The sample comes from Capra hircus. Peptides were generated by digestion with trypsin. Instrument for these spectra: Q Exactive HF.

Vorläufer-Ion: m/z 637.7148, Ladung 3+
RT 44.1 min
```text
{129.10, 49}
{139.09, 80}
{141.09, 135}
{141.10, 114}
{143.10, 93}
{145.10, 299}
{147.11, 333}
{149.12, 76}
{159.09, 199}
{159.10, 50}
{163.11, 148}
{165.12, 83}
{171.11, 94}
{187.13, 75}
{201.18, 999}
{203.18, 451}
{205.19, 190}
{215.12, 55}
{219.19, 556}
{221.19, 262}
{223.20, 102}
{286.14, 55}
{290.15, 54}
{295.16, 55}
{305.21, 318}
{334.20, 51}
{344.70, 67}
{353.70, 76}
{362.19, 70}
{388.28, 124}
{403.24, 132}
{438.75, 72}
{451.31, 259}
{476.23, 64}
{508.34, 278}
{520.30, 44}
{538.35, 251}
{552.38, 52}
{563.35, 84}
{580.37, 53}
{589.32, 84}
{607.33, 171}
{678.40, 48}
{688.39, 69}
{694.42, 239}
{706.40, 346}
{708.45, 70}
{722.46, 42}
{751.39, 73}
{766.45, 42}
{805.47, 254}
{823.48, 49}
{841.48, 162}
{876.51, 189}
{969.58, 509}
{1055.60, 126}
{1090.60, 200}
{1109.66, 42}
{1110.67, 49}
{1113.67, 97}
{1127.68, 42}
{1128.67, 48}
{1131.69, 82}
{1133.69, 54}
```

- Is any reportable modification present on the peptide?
  Yes, it bears an iTRAQ 8-plex tag on the N-terminus and an iTRAQ 8-plex tag on K13.

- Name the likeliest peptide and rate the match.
  (+304.21)-TNSVVAVDLAVSK(+304.21) (prob. 99%)

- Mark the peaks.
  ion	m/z
y1 +K(+304.21)	451.31
y2 +S	538.35
y4 +AV	708.45
b2 +(+304.21)-TN	520.30
b3 +S	607.33
b4 +V	706.40
b5 +V	805.47
b6 +A	876.51
b8 +VD	1090.60
b3-H2O	589.32
b4-H2O	688.39
a4	678.40
tag ion	305.21